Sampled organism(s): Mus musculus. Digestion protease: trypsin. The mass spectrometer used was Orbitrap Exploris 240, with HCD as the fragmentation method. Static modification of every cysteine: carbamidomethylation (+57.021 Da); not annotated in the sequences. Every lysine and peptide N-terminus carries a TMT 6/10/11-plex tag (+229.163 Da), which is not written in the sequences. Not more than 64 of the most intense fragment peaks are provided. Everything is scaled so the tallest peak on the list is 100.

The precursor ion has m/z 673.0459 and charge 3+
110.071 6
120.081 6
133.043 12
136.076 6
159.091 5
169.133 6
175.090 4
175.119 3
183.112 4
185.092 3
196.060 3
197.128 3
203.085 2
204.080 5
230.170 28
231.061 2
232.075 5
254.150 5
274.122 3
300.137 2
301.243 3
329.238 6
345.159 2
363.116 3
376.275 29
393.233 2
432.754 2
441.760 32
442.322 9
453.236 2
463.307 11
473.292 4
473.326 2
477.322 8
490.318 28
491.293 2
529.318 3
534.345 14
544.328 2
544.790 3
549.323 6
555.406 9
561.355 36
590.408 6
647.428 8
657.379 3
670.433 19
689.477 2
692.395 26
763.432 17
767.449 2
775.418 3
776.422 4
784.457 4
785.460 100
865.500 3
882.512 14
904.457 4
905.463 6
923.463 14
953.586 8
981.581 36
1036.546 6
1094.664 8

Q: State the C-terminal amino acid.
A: That is lysine (K).

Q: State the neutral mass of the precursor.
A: 2016.116 Da, found by subtracting 1.00728 from the m/z and multiplying the difference by 3.

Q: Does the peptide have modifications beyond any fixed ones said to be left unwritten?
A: No, there is none to report.

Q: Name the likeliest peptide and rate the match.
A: VLLDDPVLCAMANK [secure, 99%]

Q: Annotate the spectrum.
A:
| m/z | ion |
|---|---|
| 376.275 | y1 |
| 490.318 | y2 |
| 561.355 | y3 |
| 692.395 | y4 |
| 763.432 | y5 |
| 923.463 | y6 |
| 1036.546 | y7 |
| 329.238 | b1 |
| 442.322 | b2 |
| 555.406 | b3 |
| 670.433 | b4 |
| 785.460 | b5 |
| 882.512 | b6 |
| 981.581 | b7 |
| 1094.664 | b8 |
| 473.292 | y2-NH3 |
| 544.328 | y3-NH3 |
| 767.449 | b5-H2O |
| 301.243 | a1 |
| 953.586 | a7 |
| 169.133 | int(PV-CO) |
| 175.090 | int(AM-CO) |
| 197.128 | int(PV) |
| 203.085 | int(AM) |
| 204.080 | int(CA-CO) |
| 231.061 | int(DD) |
| 232.075 | int(CA) |
| 274.122 | int(LC) |
| 345.159 | int(LCA) |
| 363.116 | int(CAM) |
| 133.043 | immonium C(cam) |
| 230.170 | intact tag |

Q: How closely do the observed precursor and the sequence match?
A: Calc. m/z 673.0457, error +0.3 ppm.

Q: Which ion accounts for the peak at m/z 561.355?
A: m/z 561.355 corresponds to y3, i.e. the last 3 residues (ANK), charge 1+.